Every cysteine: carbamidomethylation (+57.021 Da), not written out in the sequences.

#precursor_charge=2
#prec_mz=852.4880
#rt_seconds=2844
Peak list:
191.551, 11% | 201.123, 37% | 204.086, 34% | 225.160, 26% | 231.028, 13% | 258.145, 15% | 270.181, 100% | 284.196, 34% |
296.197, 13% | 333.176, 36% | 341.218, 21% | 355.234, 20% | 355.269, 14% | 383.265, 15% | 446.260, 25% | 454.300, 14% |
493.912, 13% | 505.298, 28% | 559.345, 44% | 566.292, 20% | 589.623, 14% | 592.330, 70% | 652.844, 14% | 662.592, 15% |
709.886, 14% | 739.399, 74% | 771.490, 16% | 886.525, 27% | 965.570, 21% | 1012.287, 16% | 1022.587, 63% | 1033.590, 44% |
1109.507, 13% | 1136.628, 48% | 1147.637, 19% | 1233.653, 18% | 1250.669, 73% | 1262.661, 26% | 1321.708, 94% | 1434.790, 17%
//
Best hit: VGILANNGILFSSSALK
P(correct): 0.99
Molecular formula: C77H130N20O23
Calculated mass: 1702.9618 Da
Mass error: -0.2 ppm
Matched intensity: 58%
Cleavages seen: 9 of 16
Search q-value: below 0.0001
Protein: methylcrotonoyl-CoA carboxylase (CTHT_0013320, G0S1E6)
Organism: Chaetomium thermophilum
Labelled peaks: 270.181 b3 | 284.196 internal GIL | 355.234 internal GILA | 355.269 a4 | 383.265 b4 | 454.300 b5 | 505.298 y5 | 592.330 y6 | 652.844 y13-NH3++ | 739.399 b8 | 965.570 b10 | 1022.587 y10 | 1136.628 y11 | 1233.653 y12-NH3 | 1250.669 y12 | 1321.708 y13 | 1434.790 y14
Probably co-isolated: SLENNNFDLVILGEK/2 at m/z 852.94, with 201.123 b2 | 333.176 y3 | 446.260 y4 | 559.345 y5 | 886.525 y8 | 1033.590 y9 | 1147.637 y10

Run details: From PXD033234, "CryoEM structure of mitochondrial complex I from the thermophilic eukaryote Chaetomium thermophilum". Organism(s): Thermochaetoides thermophila. Sample details: material: purified mitochondrial complex I. Proteolysis was carried out with trypsin. MS instrument: Orbitrap Fusion Lumos | fragmentation: HCD.